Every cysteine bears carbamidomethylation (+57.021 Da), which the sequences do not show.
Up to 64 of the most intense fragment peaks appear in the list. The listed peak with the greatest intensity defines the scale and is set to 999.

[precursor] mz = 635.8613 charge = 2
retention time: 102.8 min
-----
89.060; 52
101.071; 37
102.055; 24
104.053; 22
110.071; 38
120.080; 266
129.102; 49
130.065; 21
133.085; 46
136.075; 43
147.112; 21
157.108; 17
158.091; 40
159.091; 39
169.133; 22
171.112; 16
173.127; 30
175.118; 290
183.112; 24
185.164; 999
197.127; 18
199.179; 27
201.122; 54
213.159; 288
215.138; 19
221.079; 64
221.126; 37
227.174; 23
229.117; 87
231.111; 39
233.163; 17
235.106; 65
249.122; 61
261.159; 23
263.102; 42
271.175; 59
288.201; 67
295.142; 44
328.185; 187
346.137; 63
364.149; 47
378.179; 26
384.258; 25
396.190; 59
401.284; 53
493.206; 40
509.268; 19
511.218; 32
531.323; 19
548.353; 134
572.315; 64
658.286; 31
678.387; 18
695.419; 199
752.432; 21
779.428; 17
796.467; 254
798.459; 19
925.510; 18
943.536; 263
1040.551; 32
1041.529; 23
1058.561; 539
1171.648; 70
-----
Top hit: VLDFTFFILR
Certainty: high
Other candidates: none in contention
Chemical formula: C64H95N13O14 | Calculated monoisotopic mass: 1269.7121 Da | Precursor mass error: -3.2 ppm | Cleavages seen: 9 of 9 | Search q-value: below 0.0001 | Protein match: Threonine--tRNA ligase (thrS, A0A0K2G831) | Protein positions: 400-409 | Organism: Nitrospira moscoviensis | Order not fixed by the main ion series: none
Matched peaks:
175.118,y1+
288.201,y2+
401.284,y3+
548.353,y4+
695.419,y5+
796.467,y6+
943.536,y7+
1058.561,y8+
1171.648,y9+
213.159,b2+
328.185,b3+
157.108,y1-H2O+
158.091,y1-NH3+
271.175,y2-NH3+
384.258,y3-NH3+
531.323,y4-NH3+
678.387,y5-NH3+
1040.551,y8-H2O+
1041.529,y8-NH3+
185.164,a2+
199.179,internal IL-CO
201.122,internal LD-CO
221.126,internal FT-CO
227.174,internal IL
229.117,internal LD
231.111,internal FT-H2O
233.163,internal FI-CO
235.106,internal DF-CO
249.122,internal FT
261.159,internal FI
263.102,internal DF
295.142,internal FF
346.137,internal DFT-H2O
364.149,internal DFT
378.179,internal FTF-H2O
396.190,internal FTF
511.218,internal DFTF
120.080,F immonium

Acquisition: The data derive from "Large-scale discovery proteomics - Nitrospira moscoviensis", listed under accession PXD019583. Origin (species): Nitrospira moscoviensis. Sample conditions: run type: fraction series; strain: M-1; genome: NZ_CP011801.1; material: cells; medium: NOB mineral salts medium with nitrite; setting: membrane bioreactor, steady state; extract: soluble protein fraction, high pH reversed-phase fractionated; fraction: high pH fraction 8. Peptides were generated by digestion with trypsin. Instrument used: Q Exactive.